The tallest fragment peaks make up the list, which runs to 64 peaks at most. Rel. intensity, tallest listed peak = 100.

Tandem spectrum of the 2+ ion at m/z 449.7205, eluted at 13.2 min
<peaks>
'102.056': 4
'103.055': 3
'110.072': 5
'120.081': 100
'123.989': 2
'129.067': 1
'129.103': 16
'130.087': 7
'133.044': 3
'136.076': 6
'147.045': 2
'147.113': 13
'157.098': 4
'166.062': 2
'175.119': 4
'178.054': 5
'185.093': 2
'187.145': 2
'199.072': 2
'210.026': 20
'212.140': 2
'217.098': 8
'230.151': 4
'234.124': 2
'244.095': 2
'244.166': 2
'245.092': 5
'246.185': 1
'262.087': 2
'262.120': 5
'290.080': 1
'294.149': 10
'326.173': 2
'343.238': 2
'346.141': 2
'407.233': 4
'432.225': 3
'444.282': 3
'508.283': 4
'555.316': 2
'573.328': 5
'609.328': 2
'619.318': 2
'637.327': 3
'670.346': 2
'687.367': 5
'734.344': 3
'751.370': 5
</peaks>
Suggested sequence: FNETLM(ox)K
ID confidence: confident
Elemental formula: C39H63N9O13S
Calculated mass: 897.4266 Da
Bonds covered: 6 of 6
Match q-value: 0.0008
Protein match: WD repeat-containing protein 36 (WDR36, Q8NI36)
Position in protein: 222-228
Neutral mass: 897.426 Da
Peaks accounted for:
- 147.113: y1 +K
- 294.149: y2 +M(ox)
- 407.233: y3 +L
- 508.283: y4 +T
- 637.327: y5 +E
- 751.370: y6 +N
- 262.120: b2 +FN
- 129.103: y1-H2O
- 130.087: y1-NH3
- 230.151: y2-CH4SO
- 343.238: y3-CH4SO
- 444.282: y4-CH4SO
- 573.328: y5-CH4SO
- 619.318: y5-H2O
- 687.367: y6-CH4SO
- 734.344: y6-NH3
- 245.092: b2-NH3
- 234.124: a2
- 244.095: internal NE
- 102.056: imm. E
- 120.081: imm. F

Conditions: The sample is from Homo sapiens. The digestion used trypsin. MS/MS on Orbitrap Fusion Lumos, fragmentation by HCD.